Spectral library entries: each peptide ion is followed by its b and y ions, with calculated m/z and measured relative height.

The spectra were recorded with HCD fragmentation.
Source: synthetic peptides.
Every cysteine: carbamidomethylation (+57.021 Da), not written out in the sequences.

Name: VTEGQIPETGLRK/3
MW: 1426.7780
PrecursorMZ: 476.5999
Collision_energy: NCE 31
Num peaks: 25
147.113 2 y1
201.123 22 b2
237.163 1 y4^2
287.687 4 y5^2
303.214 2 y2
330.166 1 b3
352.208 1 y6^2
387.187 1 b4
400.735 48 y7^2
416.298 1 y3
457.277 8 y8^2
473.319 7 y4
515.246 4 b5
521.306 1 y9^2
549.817 14 y10^2
574.367 16 y5
614.338 12 y11^2
628.330 1 b6
641.344 1 b12^2
664.862 13 y12^2
703.410 7 y6
800.462 100 y7
913.547 8 y8
1041.605 1 y9
1098.627 3 y10

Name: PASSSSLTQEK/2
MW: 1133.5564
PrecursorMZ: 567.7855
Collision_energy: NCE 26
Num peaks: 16
147.113 7 y1
169.097 45 b2
256.129 22 b3
276.155 2 y2
343.161 10 b4
430.193 3 b5
505.262 9 y4
517.225 4 b6
618.346 3 y5
705.378 13 y6
792.410 37 y7
859.416 3 b9
879.442 29 y8
966.474 100 y9
988.458 3 b10
1037.511 42 y10

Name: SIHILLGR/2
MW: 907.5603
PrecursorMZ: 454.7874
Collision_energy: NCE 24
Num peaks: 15
175.119 1 y1
201.123 3 b2
232.140 3 y2
286.200 1 y5^2
338.182 22 b3
345.224 6 y3
354.729 100 y6^2
411.271 3 y7^2
451.266 8 b4
458.309 25 y4
564.350 3 b5
571.393 29 y5
677.434 1 b6
708.452 16 y6
734.456 1 b7

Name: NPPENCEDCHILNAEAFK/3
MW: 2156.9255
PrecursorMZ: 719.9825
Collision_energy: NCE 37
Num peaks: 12
147.113 96 y1
212.103 33 b2
294.181 100 y2
365.218 66 y3
494.261 23 y4
565.298 30 y5
679.341 33 y6
740.303 12 b12^2
792.425 87 y7
905.509 43 y8
973.922 11 y16^2
1042.568 12 y9

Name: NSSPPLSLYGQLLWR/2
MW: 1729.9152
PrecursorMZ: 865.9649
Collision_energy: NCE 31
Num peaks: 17
175.119 9 y1
202.082 15 b2
289.114 3 b3
361.198 5 y2
386.167 1 b4
474.282 3 y3
587.366 3 y4
673.385 8 y11^2
715.425 2 y5
721.911 100 y12^2
772.446 14 y6
935.510 22 y7
1048.594 13 y8
1135.626 22 y9
1248.710 8 y10
1345.763 26 y11
1442.815 20 y12

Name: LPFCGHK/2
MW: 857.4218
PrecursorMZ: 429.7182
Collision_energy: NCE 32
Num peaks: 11
147.113 9 y1
211.144 6 b2
284.172 8 y2
324.650 4 y5^2
341.193 10 y3
358.213 1 b3
373.176 100 y6^2
501.224 34 y4
648.292 70 y5
712.324 2 b6
745.345 58 y6

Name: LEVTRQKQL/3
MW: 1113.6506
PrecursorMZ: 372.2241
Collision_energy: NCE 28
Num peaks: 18
132.102 15 y1
243.134 66 b2
260.160 15 y2
336.711 3 y5^2
342.202 1 b3
387.235 26 y6^2
388.255 4 y3
428.256 35 b7^2
436.769 100 y7^2
443.250 1 b4
492.285 54 b8^2
501.291 95 y8^2
516.314 2 y4
599.351 1 b5
672.415 10 y5
773.463 41 y6
855.505 4 b7
872.531 2 y7

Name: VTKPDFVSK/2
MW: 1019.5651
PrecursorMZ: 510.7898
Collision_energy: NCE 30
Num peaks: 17
147.113 9 y1
201.123 14 b2
234.145 12 y2
329.218 1 b3
333.213 3 y3
346.684 3 y6^2
410.732 30 y7^2
461.256 16 y8^2
480.282 10 y4
541.298 2 b5
595.309 3 y5
688.366 3 b6
692.361 100 y6
787.435 3 b7
820.456 26 y7
874.467 2 b8
921.504 11 y8

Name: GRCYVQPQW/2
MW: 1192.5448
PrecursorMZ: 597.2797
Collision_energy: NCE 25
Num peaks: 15
205.097 13 y1
214.130 1 b2
318.650 1 b5^2
333.156 4 y2
374.160 2 b3
382.679 5 b6^2
430.208 43 y3
431.205 13 b7^2
495.235 10 b8^2
537.224 2 b4
558.267 3 y4
636.292 15 b5
764.351 100 b6
861.404 2 b7
989.462 25 b8